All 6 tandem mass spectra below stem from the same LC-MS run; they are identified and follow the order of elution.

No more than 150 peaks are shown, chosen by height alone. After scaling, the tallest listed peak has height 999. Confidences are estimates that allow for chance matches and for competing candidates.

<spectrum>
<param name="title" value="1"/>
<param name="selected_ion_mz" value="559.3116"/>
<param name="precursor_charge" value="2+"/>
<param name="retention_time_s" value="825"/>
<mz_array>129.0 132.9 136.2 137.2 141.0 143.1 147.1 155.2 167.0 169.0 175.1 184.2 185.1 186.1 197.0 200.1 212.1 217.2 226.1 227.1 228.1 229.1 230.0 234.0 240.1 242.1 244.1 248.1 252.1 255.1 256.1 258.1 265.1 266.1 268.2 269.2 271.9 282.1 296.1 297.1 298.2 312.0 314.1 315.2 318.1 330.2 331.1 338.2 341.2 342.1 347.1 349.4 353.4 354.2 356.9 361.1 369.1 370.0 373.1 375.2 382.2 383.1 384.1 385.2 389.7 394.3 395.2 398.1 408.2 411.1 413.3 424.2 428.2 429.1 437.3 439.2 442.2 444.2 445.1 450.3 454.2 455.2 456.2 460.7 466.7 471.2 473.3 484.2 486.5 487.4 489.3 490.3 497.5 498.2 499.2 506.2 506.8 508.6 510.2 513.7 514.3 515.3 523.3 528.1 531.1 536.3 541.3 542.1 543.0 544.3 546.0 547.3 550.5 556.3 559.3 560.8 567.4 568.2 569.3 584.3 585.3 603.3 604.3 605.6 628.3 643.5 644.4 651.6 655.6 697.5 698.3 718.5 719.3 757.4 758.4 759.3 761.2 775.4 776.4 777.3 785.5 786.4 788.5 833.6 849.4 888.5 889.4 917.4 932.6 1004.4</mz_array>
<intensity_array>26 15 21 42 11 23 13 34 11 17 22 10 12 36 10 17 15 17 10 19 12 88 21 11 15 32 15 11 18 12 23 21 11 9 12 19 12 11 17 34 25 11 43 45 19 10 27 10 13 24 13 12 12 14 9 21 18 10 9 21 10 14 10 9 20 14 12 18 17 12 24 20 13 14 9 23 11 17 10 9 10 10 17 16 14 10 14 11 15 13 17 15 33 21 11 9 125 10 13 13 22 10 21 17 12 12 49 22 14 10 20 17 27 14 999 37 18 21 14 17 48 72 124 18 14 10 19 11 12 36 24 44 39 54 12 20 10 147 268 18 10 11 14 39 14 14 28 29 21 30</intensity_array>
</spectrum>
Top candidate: GQVK(+8.01)EEGINK(+8.01), probability 0.90
PTMs: a heavy SILAC label on K4 and a heavy SILAC label on K10
Elemental formula: C34[13C]12H80N10[15N]4O17
Mass error: -2.1 ppm
Protein: Poly [ADP-ribose] polymerase 1 (PARP1, P09874)
Residues: 509-518
Taxon: Homo sapiens
Assignments: y1+ 155.2 | y2+ 269.2 | y4+ 439.2 | y6+ 697.5 | y7+ 833.6 | b2+ 186.1 | y1-H2O+ 137.2 | b3-NH3+ 268.2 | b7-H2O+ 718.5

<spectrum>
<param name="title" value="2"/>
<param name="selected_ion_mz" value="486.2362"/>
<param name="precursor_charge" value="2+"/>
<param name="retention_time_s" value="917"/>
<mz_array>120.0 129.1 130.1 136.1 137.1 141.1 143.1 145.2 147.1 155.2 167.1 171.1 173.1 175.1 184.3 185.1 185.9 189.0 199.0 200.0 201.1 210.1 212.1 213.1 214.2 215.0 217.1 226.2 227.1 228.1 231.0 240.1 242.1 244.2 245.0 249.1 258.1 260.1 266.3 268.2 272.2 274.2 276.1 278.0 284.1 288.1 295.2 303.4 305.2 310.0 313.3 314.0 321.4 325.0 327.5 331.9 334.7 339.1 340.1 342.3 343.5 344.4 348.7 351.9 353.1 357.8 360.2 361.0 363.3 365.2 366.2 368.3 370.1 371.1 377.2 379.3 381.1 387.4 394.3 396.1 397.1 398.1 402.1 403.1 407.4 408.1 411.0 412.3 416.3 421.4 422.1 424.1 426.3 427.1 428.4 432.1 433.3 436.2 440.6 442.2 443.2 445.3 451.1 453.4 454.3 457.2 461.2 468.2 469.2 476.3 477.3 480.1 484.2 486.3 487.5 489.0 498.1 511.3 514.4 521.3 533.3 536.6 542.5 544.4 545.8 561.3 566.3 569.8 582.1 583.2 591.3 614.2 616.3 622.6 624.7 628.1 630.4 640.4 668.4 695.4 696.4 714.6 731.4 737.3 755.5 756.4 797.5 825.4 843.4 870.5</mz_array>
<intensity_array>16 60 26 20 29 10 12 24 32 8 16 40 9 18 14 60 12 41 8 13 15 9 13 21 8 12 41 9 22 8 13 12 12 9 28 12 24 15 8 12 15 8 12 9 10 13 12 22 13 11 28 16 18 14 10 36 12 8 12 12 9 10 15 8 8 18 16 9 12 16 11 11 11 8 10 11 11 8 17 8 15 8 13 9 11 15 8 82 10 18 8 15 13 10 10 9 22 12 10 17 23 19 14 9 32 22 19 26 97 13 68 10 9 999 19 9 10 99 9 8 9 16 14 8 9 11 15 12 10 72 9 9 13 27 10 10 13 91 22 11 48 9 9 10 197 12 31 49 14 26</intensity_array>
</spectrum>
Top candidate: TDDEVVQR(+10.01), probability 0.99
PTMs: a heavy SILAC label on R8
Elemental formula: C32[13C]6H64N8[15N]4O17
Mass error: -1.7 ppm
Protein: Endoplasmin (HSP90B1, P14625)
Residues: 44-51
Taxon: Homo sapiens
Assignments: y1+ 185.1 | y2+ 313.3 | y3+ 412.3 | y4+ 511.3 | y5+ 640.4 | y6+ 755.5 | y7+ 870.5 | b2+ 217.1 | b4+ 461.2 | y1-H2O+ 167.1 | y3-H2O+ 394.3 | b4-H2O+ 443.2 | precursor-H2O++ 477.3 | y6+ M+1 756.4

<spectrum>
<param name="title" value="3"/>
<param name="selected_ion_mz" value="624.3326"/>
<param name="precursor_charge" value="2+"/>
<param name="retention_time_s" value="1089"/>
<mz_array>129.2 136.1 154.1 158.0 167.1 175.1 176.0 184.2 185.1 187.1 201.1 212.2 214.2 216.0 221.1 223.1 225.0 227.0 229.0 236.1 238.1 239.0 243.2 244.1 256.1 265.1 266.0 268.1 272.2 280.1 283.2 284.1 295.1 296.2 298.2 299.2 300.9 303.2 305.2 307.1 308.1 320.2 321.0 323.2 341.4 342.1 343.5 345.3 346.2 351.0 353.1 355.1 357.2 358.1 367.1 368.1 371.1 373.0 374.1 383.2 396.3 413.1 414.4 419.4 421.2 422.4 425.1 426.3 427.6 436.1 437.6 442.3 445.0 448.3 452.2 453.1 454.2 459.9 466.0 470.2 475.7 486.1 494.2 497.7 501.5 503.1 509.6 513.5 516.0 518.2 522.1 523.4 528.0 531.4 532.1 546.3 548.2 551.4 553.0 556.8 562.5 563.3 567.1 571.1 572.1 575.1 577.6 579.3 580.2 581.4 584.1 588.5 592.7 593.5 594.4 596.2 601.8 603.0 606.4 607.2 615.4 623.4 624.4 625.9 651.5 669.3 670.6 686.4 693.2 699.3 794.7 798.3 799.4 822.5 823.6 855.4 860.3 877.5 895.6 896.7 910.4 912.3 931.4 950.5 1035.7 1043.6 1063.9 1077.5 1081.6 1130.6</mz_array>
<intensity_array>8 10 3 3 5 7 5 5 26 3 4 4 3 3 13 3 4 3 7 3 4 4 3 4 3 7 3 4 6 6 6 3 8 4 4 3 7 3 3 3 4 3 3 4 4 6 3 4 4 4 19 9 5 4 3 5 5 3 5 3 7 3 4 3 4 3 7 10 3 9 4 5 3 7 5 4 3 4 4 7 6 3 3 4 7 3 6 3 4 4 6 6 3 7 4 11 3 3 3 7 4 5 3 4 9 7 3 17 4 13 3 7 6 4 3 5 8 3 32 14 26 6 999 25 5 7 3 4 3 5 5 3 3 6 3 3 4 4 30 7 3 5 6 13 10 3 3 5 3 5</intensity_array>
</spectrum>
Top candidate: VSR(+10.01)PENEQLR(+10.01), probability 0.99
PTMs: a heavy SILAC label on R3 and a heavy SILAC label on R10
Elemental formula: C38[13C]12H86N10[15N]8O18
Mass error: -2.1 ppm
Protein: Protein LSM14 homolog A (LSM14A, Q8ND56)
Residues: 244-253
Taxon: Homo sapiens
Assignments: y1+ 185.1 | y2+ 298.2 | y3+ 426.3 | y5+ 669.3 | y6+ 798.3 | y7+ 895.6 | b2+ 187.1 | b3+ 353.1 | b5+ 579.3 | b7+ 822.5 | b8+ 950.5 | y1-H2O+ 167.1 | precursor-H2O++ 615.4 | b5+ M+1 580.2 | b7+ M+1 823.6 | y7+ M+1 896.7

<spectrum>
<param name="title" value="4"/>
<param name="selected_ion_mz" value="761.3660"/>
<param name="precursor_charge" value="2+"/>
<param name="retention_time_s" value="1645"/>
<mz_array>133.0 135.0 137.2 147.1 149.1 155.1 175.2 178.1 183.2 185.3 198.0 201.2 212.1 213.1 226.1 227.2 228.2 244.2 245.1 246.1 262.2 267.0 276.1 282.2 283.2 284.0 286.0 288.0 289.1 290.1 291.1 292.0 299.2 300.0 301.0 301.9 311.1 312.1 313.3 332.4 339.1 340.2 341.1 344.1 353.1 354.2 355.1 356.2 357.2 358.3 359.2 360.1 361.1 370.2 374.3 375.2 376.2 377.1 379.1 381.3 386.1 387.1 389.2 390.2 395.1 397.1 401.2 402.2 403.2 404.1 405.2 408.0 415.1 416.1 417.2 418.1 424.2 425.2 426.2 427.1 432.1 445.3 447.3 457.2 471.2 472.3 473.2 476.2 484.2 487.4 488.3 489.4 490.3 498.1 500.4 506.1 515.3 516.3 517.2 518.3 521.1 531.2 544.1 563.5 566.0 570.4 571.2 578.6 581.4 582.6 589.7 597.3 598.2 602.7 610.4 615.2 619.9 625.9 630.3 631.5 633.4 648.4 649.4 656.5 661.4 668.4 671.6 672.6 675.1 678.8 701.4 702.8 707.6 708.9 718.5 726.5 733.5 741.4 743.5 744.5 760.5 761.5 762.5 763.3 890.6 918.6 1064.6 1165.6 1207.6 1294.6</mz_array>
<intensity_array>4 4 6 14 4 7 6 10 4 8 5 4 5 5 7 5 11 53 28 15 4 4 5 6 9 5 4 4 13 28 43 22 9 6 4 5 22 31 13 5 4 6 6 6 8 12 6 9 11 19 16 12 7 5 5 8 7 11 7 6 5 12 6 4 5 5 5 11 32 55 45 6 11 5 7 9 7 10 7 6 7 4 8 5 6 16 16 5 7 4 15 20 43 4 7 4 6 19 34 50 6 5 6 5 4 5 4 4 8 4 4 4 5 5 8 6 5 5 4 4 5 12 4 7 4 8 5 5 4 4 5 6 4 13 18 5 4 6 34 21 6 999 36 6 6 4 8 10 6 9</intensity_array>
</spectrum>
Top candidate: NLETSSAFQSSSQK(+8.01), probability 0.90
PTMs: a heavy SILAC label on K14
Elemental formula: C56[13C]6H100N16[15N]2O26
Mass error: -1.6 ppm
Protein: Zinc finger protein 281 (ZNF281, Q9Y2X9)
Residues: 774-787
Taxon: Homo sapiens
Assignments: y1+ 155.1 | y2+ 283.2 | y3+ 370.2 | y4+ 457.2 | y5+ 544.1 | y8+ 890.6 | y9++ 489.4 | y10+ 1064.6 | y11+ 1165.6 | y12+ 1294.6 | b2+ 228.2 | b3+ 357.2 | b3-H2O+ 339.1 | b3-NH3+ 340.2 | b6-NH3+ 615.2 | a5+ 517.2

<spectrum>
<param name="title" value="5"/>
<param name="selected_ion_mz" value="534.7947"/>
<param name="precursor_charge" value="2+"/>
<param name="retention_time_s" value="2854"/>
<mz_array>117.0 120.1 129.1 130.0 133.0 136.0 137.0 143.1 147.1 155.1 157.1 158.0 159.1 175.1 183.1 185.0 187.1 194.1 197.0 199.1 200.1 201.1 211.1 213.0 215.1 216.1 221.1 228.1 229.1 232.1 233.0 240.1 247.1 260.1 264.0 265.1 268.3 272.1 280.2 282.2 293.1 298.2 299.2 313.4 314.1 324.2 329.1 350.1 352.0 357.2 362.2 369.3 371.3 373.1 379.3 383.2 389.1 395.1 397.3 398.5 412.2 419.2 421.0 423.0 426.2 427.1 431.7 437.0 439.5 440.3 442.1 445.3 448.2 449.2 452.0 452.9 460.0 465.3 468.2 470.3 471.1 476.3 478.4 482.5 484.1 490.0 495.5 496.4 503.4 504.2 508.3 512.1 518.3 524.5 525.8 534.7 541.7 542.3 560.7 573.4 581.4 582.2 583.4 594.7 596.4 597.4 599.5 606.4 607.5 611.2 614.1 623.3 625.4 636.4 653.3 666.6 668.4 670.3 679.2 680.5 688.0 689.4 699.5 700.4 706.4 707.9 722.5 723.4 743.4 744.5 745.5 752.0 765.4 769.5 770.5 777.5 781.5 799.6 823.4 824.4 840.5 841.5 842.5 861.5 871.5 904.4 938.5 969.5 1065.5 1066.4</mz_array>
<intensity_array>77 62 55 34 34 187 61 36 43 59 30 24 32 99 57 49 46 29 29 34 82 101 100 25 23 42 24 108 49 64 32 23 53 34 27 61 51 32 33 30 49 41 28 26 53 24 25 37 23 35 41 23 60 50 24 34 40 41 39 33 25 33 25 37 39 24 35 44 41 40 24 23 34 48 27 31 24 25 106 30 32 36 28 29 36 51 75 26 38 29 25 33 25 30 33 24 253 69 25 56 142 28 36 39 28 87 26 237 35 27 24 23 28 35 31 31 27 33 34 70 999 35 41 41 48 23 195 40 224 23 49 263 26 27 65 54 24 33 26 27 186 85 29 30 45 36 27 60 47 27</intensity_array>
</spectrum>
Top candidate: VEC(+57.02)VLAELK(+8.01), probability 0.90
PTMs: carbamidomethylation on C3 and a heavy SILAC label on K9
Elemental formula: C40[13C]6H81N9[15N]2O15S
Mass error: -2.6 ppm
Protein: Ribosomal biogenesis protein LAS1L (LAS1L, Q9Y4W2)
Residues: 304-312
Taxon: Homo sapiens
Assignments: y1+ 155.1 | y2+ 268.3 | y3+ 397.3 | y4+ 468.2 | y5+ 581.4 | y6+ 680.5 | y7+ 840.5 | y8+ 969.5 | b3+ 389.1 | b2-H2O+ 211.1 | b5-H2O+ 583.4 | a2+ 201.1 | y7+ M+1 841.5

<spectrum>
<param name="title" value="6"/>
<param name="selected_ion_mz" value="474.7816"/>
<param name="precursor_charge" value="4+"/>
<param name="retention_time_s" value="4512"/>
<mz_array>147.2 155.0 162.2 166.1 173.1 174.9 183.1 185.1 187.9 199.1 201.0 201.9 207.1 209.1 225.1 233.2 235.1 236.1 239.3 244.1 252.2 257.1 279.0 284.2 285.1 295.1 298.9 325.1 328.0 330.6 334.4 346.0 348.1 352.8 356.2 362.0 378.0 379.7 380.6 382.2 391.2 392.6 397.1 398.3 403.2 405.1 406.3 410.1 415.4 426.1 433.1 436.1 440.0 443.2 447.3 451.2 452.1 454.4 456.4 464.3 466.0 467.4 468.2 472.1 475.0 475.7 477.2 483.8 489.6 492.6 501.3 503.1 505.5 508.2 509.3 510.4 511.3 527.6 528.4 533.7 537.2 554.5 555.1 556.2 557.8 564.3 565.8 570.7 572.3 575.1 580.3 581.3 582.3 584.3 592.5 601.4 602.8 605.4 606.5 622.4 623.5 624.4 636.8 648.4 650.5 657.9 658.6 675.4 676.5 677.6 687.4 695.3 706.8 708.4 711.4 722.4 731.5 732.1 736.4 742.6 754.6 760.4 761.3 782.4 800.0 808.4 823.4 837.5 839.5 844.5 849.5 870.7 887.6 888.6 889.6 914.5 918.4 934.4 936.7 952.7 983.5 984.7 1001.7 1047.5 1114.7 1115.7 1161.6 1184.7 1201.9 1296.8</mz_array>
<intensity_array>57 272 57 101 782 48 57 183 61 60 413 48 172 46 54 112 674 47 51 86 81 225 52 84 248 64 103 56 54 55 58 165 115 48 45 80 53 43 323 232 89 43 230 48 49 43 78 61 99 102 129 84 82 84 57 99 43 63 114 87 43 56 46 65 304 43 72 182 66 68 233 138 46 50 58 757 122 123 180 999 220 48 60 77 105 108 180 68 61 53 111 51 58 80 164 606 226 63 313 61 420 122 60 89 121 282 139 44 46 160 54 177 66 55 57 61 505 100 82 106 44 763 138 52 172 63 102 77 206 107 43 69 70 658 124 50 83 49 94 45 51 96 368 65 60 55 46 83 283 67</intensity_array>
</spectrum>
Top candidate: AEPHFLSILQHLLLVR(+10.01), probability 0.99
PTMs: a heavy SILAC label on R16
Elemental formula: C83[13C]6H144N20[15N]4O21
Mass error: -2.5 ppm
Protein: Protein diaphanous homolog 1 (DIAPH1, O60610)
Residues: 406-421
Taxon: Homo sapiens
Assignments: y1+ 185.1 | y2+ 284.2 | y4+ 510.4 | y5+ 623.5 | y6+ 760.4 | y6++ 380.6 | y7+ 888.6 | y8+ 1001.7 | y8++ 501.3 | y9+ 1114.7 | y9++ 557.8 | y10+ 1201.9 | y10++ 601.4 | y11++ 657.9 | y12++ 731.5 | y13++ 800.0 | y13+++ 533.7 | b2+ 201.0 | b5+ 582.3 | b6+ 695.3 | b6++ 348.1 | b7+ 782.4 | y5-NH3+ 606.5 | b2-H2O+ 183.1 | b5-H2O+ 564.3 | a2+ 173.1 | y4+ M+1 511.3 | y5+ M+1 624.4 | y6+ M+1 761.3 | y7+ M+1 889.6

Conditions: Species: Homo sapiens. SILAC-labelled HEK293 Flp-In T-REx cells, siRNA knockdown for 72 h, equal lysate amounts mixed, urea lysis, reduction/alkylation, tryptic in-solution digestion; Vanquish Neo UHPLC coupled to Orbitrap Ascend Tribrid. Cleaved with trypsin. Note that the data were acquired on Orbitrap Ascend with HCD fragmentation. Low-resolution MS/MS; allow 0.5 m/z on fragment masses.